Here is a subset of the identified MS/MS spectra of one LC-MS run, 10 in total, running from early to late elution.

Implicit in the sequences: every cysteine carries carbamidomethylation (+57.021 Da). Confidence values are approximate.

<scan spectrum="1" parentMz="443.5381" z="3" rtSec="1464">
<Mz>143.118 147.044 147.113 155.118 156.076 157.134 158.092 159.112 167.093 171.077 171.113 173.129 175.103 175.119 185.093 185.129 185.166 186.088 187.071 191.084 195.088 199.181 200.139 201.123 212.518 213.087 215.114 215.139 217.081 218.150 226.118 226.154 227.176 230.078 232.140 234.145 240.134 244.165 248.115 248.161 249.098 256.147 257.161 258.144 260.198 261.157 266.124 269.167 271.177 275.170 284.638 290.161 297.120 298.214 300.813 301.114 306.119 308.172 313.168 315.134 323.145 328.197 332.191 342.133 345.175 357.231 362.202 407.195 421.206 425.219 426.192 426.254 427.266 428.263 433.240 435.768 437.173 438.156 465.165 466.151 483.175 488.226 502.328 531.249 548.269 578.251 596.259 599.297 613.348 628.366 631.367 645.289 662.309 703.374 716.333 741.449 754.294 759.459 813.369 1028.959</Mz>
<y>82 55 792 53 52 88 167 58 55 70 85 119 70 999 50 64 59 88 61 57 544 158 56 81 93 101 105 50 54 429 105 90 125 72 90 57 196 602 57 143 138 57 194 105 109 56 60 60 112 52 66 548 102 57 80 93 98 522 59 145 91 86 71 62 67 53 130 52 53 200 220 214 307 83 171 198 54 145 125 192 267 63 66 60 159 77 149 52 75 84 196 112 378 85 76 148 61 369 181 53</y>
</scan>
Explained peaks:
- y1, 147.113
- y6, 662.309
- b4, 483.175
- b4-NH3, 466.151
- y4, 433.240
- y5, 548.269
- b5, 596.259
- y2, 248.161
- b2-NH3, 249.098
- y3, 362.202
- b4-H2O, 465.165
- b3-NH3, 306.119
- AND internal, 301.114
- b3, 323.145
- b5-H2O, 578.251
- y3-NH3, 345.175
- b2, 266.124
- b2-H2O, 248.115
Likeliest peptide: QHGCLANDANTK
Estimated confidence: 99%
Modified residues: only the fixed ones; Error: -1.1 ppm; Bond coverage: 10 of 11

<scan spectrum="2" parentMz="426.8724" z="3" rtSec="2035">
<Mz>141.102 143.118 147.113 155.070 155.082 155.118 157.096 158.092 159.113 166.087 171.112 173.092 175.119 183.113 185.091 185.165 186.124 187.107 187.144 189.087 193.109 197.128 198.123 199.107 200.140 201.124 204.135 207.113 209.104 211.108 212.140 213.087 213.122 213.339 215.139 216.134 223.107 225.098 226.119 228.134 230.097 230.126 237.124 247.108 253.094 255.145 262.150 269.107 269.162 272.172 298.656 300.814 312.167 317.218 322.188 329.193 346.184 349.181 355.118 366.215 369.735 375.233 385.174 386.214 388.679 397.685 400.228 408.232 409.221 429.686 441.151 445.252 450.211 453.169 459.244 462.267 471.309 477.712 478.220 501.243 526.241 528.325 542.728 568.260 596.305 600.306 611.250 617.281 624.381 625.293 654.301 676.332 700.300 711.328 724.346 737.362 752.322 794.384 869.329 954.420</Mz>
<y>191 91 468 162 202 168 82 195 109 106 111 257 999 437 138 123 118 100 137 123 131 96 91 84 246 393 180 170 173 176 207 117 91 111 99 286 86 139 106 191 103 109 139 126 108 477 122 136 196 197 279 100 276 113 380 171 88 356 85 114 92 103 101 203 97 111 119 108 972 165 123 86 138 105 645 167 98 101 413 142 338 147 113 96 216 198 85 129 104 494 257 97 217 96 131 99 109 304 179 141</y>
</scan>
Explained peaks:
- y1, 175.119
- y2-NH3, 255.145
- y9++, 526.241
- y7, 794.384
- a2, 200.140
- y3, 386.214
- y5, 600.306
- y2, 272.172
- y1-NH3, 158.092
- b2, 228.134
- b2-NH3, 211.108
- y4, 501.243
- y8, 954.420
- y8++, 477.712
- y6, 737.362
- CGH internal, 355.118
Likeliest peptide: INPCGHVDNPR
Estimated confidence: 99%
Modified residues: only the fixed ones; Error: +1.5 ppm; Bond coverage: 9 of 10

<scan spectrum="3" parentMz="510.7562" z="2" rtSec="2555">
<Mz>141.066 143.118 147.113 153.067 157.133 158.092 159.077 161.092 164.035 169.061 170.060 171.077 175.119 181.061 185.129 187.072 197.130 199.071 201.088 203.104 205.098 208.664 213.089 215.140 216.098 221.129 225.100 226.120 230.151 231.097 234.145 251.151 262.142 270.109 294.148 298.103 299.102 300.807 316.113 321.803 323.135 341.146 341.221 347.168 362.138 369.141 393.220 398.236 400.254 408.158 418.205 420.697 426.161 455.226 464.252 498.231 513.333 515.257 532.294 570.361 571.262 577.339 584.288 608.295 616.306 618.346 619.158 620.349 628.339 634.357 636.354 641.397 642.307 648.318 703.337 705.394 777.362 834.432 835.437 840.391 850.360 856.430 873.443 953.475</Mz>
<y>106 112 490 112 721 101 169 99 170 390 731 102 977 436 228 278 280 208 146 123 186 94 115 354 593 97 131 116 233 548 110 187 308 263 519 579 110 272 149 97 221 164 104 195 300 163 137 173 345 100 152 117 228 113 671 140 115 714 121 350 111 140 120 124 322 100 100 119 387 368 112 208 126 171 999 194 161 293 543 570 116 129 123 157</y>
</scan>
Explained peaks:
- y4, 464.252
- b3-H2O, 298.103
- y2, 294.148
- y1, 147.113
- b2-H2O, 169.061
- y6, 634.357
- y6-CH4SO, 570.361
- y4-CH4SO, 400.254
- y8, 834.432
- b2, 187.072
- y2-CH4SO, 230.151
- b5-H2O, 426.161
- y7-CH4SO, 641.397
- y7, 705.394
- a2, 159.077
- b4-H2O, 369.141
- b3, 316.113
- y5, 577.339
- y3, 393.220
- y9-H2O, 873.443
Likeliest peptide: EGEAGIAVM[+15.9949]K
Estimated confidence: 99%
Modified residues: oxidation on M9; Error: +2.1 ppm; Bond coverage: 8 of 9

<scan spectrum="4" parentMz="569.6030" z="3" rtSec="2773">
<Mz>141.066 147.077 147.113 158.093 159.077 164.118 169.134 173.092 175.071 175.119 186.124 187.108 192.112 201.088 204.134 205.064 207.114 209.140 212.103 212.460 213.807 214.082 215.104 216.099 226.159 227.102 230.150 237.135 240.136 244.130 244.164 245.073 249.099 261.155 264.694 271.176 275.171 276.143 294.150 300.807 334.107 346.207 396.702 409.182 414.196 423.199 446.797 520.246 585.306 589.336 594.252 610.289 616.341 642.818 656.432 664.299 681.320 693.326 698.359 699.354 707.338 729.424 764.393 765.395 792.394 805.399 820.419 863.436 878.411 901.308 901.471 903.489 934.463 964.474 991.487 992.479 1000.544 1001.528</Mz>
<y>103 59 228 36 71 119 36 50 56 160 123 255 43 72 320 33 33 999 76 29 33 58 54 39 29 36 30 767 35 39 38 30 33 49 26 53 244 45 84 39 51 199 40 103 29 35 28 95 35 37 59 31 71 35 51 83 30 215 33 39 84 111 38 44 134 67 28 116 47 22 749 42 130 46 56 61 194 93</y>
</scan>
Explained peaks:
- y1, 147.113
- b2-H2O, 141.066
- y4, 520.246
- b15++, 707.338
- y2, 294.150
- y6, 664.299
- y3++, 212.103
- b2, 159.077
- y9, 991.487
- y8, 878.411
- b14++, 642.818
- y3, 423.199
- y2-CH4SO, 230.150
Likeliest peptide: GTAEDGGKLDVGSPEM[+15.9949]K
Estimated confidence: 90%
Modified residues: oxidation on M16; Error: +2.5 ppm; Bond coverage: 8 of 16

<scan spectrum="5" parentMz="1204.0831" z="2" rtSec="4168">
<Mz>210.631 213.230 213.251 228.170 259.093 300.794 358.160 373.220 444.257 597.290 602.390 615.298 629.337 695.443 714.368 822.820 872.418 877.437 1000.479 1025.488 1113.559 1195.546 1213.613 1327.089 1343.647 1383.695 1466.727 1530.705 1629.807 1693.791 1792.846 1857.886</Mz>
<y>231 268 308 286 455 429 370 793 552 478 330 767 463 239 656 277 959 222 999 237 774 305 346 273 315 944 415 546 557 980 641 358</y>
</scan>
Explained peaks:
- y10, 1000.479
- y16, 1693.791
- y9, 872.418
- y14, 1383.695
- y3, 373.220
- y11, 1113.559
- b5, 615.298
- b6, 714.368
- y17, 1792.846
- y16-CH4SO, 1629.807
- y4, 444.257
- y15, 1530.705
- b5-H2O, 597.290
- y6, 629.337
- b2, 259.093
- y15-CH4SO, 1466.727
- b3, 358.160
- b10, 1195.546
- VK internal, 228.170
- y19++, 1025.488
- b7, 877.437
Likeliest peptide: EEVKEVYM[+15.9949]GNVIQGGEGQAPTR
Estimated confidence: 99%
Modified residues: oxidation on M8; Error: +1.3 ppm; Bond coverage: 13 of 21

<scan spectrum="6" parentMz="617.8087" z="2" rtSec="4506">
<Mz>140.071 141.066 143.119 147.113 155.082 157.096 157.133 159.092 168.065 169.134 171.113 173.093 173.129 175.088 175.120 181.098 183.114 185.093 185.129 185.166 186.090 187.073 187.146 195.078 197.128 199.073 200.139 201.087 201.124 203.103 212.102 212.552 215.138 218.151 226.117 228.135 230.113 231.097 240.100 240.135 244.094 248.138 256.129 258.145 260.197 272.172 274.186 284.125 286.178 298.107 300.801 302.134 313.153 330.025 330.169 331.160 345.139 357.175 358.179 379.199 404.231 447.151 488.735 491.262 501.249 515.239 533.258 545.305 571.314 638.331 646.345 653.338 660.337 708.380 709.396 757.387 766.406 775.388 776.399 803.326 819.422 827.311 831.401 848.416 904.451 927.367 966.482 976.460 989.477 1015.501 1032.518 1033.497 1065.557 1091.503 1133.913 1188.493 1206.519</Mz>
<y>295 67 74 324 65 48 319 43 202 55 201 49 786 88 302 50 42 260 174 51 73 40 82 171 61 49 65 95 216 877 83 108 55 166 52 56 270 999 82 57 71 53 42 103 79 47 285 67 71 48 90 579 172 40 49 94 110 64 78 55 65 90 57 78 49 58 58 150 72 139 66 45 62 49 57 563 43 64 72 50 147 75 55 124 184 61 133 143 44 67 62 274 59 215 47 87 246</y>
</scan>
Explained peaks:
- b2, 203.103
- y7, 757.387
- y1, 175.120
- y2, 274.186
- b2-H2O, 185.093
- y8, 904.451
- b3-H2O, 313.153
- y5, 545.305
- b3, 331.160
- y9-NH3, 1015.501
- y6, 660.337
- y9, 1032.518
- y7++, 379.199
Likeliest peptide: TTQFPDGVDVR
Estimated confidence: 99%
Modified residues: none; Error: +3.1 ppm; Bond coverage: 7 of 10

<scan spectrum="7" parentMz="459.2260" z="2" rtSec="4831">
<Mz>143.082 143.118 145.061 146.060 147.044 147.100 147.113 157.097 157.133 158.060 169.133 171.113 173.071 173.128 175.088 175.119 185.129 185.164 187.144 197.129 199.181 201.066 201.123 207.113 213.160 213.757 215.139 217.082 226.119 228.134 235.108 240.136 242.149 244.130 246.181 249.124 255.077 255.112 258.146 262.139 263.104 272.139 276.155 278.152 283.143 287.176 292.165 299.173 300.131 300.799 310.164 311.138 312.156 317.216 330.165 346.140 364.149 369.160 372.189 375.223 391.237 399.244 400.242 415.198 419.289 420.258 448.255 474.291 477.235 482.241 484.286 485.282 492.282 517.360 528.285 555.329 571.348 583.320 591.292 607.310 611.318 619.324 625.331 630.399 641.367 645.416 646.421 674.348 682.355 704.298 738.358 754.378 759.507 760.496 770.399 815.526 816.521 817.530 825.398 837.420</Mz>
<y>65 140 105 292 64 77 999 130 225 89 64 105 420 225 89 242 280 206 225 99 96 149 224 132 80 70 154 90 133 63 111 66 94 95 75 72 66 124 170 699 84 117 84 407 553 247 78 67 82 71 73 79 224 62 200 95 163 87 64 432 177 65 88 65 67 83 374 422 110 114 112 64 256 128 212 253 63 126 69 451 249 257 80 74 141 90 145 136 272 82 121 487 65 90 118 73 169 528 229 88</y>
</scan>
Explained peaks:
- y1, 147.113
- a2, 283.143
- y6, 754.378
- y5, 607.310
- y2, 278.152
- y4, 492.282
- DTL-H2O internal, 312.156
- DTL internal, 330.165
- y3, 391.237
- FDT internal, 364.149
- FDTL internal, 477.235
- FDT-H2O internal, 346.140
- b2, 311.138
Likeliest peptide: YFDTLMK
Estimated confidence: 99%
Modified residues: none; Error: +1.1 ppm; Bond coverage: 6 of 6

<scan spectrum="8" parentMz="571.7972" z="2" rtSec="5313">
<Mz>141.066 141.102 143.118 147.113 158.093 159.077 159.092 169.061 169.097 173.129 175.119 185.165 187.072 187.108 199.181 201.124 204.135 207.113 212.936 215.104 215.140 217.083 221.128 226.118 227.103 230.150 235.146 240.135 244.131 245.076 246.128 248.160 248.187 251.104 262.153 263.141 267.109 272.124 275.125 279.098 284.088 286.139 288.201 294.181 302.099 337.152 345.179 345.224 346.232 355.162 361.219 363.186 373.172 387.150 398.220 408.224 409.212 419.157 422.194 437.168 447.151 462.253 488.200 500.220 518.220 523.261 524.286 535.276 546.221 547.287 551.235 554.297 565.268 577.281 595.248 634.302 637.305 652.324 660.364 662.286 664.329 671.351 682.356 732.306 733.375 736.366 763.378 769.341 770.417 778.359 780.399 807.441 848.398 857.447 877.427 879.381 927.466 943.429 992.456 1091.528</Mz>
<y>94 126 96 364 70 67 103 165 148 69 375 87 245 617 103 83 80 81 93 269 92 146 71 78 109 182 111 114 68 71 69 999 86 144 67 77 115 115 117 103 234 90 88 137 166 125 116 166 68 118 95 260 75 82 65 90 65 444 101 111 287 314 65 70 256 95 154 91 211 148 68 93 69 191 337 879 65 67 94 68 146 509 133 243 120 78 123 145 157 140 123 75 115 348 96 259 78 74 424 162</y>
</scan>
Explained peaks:
- y5, 671.351
- y1, 175.119
- y7, 857.447
- b2, 187.072
- b2-H2O, 169.061
- y6, 770.417
- y4, 524.286
- b4-H2O, 355.162
- a4, 345.179
- y3, 361.219
- b3, 286.139
- b4, 373.172
- y1-NH3, 158.093
- y2, 262.153
- a2, 159.077
Likeliest peptide: EGVSVFYVSR
Estimated confidence: 99%
Modified residues: none; Error: +2.7 ppm; Bond coverage: 8 of 9

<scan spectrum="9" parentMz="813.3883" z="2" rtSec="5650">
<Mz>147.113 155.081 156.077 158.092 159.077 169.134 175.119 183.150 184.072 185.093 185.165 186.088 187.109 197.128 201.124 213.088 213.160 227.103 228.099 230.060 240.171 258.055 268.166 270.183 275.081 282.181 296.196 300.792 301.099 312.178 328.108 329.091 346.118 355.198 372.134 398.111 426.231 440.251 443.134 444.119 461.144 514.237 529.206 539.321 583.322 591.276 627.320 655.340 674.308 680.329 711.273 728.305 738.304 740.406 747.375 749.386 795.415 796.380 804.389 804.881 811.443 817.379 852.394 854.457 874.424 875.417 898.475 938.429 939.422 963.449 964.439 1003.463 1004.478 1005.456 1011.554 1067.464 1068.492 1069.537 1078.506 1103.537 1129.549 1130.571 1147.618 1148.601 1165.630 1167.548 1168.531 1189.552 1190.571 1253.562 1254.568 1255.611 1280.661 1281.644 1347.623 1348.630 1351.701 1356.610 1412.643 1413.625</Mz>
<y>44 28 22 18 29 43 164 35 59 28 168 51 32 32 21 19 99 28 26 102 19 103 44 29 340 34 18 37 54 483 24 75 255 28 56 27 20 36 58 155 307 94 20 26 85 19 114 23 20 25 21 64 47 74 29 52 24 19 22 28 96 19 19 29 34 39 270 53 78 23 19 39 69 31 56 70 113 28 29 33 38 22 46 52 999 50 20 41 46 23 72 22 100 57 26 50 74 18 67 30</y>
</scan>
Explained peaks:
- y11, 1165.630
- y2, 312.178
- b2, 275.081
- b4, 461.144
- y8, 898.475
- b3, 346.118
- y1, 175.119
- b4-NH3, 444.119
- y5, 627.320
- b2-NH3, 258.055
- y12, 1280.661
- y7, 811.443
- y4, 514.237
- y11++, 583.322
- b3-NH3, 329.091
- y13, 1351.701
- y6, 740.406
- b7, 728.305
- b4-H2O, 443.134
- y9, 1011.554
- y11-NH3, 1148.601
- NA internal, 186.088
- y11-H2O, 1147.618
- PGL internal, 268.166
- SA internal, 159.077
- PG internal, 155.081
- DP-CO internal, 185.093
- p-NH3++, 804.881
- PGLS internal, 355.198
- PGLSAL internal, 539.321
- b3-H2O, 328.108
- p-H2O++, 804.389
- LS internal, 201.124
- b7-NH3, 711.273
- DP internal, 213.088
- y1-NH3, 158.092
Likeliest peptide: CNADPGLSALLSDHR
Estimated confidence: 99%
Modified residues: only the fixed ones; Error: -0.4 ppm; Bond coverage: 11 of 14

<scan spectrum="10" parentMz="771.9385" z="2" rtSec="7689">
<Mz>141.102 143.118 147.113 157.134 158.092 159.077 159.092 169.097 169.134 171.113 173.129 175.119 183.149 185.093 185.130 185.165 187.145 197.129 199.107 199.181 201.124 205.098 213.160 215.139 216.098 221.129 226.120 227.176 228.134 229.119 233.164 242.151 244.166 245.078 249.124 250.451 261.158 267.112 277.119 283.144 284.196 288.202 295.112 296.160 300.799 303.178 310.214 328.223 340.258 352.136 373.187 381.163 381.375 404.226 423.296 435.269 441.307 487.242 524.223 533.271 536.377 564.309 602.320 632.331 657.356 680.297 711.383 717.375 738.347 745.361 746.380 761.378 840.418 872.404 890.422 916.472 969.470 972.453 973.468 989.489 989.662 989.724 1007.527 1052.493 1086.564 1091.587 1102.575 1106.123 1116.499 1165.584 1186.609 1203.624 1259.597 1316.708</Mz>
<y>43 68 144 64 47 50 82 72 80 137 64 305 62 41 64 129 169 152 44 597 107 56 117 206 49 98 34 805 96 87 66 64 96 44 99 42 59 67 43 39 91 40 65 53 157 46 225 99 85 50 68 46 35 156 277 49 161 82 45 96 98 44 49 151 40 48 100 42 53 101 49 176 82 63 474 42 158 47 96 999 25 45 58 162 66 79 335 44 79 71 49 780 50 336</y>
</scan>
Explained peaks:
- y8, 989.489
- b2, 227.176
- y10, 1203.624
- a2, 199.181
- y7, 890.422
- y11, 1316.708
- y9, 1102.575
- y1, 175.119
- b4-H2O, 423.296
- LIT-H2O internal, 310.214
- IT internal, 215.139
- y6, 761.378
- IT-CO internal, 187.145
- b4, 441.307
- y3, 404.226
- IT-H2O internal, 197.129
- y5, 632.331
- VE-CO internal, 201.124
- LIT internal, 328.223
- b5-H2O, 536.377
- y4, 533.271
- VE internal, 229.119
- b3, 340.258
- y7-H2O, 872.404
- y10++, 602.320
- y1-NH3, 158.092
- y2, 303.178
Likeliest peptide: ILITIVEEVETQR
Estimated confidence: 99%
Modified residues: none; Error: -2.6 ppm; Bond coverage: 11 of 12
Probable second peptide in the scan: VLHEEHVELLM[+15.9949]EEFEFLR [z=3] - b2 213.160, y2 288.202, y3 435.269, y5 711.383, b6 745.361, y7 969.470, b8 973.468, b9 1086.564, y8 1116.499

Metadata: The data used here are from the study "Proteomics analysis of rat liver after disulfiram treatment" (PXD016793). Sample: Rattus norvegicus. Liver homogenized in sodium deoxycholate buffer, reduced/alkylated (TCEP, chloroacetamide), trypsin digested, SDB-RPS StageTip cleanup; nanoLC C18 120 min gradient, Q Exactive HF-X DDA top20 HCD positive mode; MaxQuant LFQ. The digestion used trypsin. Fragmentation method: HCD.